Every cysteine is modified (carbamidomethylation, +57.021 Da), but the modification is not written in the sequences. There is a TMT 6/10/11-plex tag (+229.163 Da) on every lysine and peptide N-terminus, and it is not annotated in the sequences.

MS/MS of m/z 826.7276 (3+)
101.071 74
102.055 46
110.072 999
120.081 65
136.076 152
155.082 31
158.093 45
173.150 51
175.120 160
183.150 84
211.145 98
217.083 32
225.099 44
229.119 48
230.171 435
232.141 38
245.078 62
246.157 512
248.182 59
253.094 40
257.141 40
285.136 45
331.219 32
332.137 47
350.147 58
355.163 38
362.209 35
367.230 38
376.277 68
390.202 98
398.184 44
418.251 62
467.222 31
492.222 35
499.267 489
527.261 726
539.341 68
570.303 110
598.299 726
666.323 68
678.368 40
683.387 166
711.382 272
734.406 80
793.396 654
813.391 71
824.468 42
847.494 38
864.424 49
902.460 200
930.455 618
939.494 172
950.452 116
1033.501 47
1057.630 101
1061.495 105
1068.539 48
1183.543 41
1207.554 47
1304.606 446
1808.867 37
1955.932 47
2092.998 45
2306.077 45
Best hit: TSPYDHMLPGAEHFAEYAGR, probability 99%
Mods: only the fixed ones; Precursor mass error: -1.1 ppm; From protein: 3-mercaptopyruvate sulfurtransferase (MPST, P25325); Taxon: Homo sapiens
Assignments:
101.071 74 unknown
102.055 46 immonium E
110.072 999 immonium H
120.081 65 immonium F
136.076 152 immonium Y
155.082 31 unknown
158.093 45 y1-NH3
173.150 51 unknown
175.120 160 y1
183.150 84 unknown
211.145 98 unknown
217.083 32 unknown
225.099 44 unknown
229.119 48 unknown
230.171 435 whole tag
232.141 38 y2
245.078 62 unknown
246.157 512 unknown
248.182 59 unknown
253.094 40 unknown
257.141 40 unknown
285.136 45 unknown
331.219 32 b1
332.137 47 unknown
350.147 58 unknown
355.163 38 internal-PGAE
362.209 35 unknown
367.230 38 unknown
376.277 68 unknown
390.202 98 unknown
398.184 44 unknown
418.251 62 b2
467.222 31 unknown
492.222 35 internal-PGAEH
499.267 489 unknown
527.261 726 unknown
539.341 68 unknown
570.303 110 unknown
598.299 726 unknown
666.323 68 y6
678.368 40 b4
683.387 166 unknown
711.382 272 unknown
734.406 80 unknown
793.396 654 b5
813.391 71 y7
824.468 42 unknown
847.494 38 unknown
864.424 49 unknown
902.460 200 a6
930.455 618 b6
939.494 172 unknown
950.452 116 y8
1033.501 47 a7
1057.630 101 unknown
1061.495 105 b7
1068.539 48 unknown
1183.543 41 unknown
1207.554 47 y11
1304.606 446 y12
1808.867 37 unknown
1955.932 47 unknown
2092.998 45 unknown
2306.077 45 unknown

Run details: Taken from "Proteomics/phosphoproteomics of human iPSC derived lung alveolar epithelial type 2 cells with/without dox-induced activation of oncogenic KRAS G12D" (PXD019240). Source species: Homo sapiens. Recorded for this sample: strain: iPSC line with NKX2-1 GFP and SFTPC tdTomato reporters; material: iPSC-derived alveolar epithelial type 2 cells; genotype: doxycycline-inducible KRAS G12D in AAVS1; extract: whole proteome; tmt mix: doxycycline vs vehicle. The protease here was trypsin. Recorded on Q Exactive HF-X. Multiply charged fragments may be listed at their singly charged m/z, since the data were charge-deconvoluted.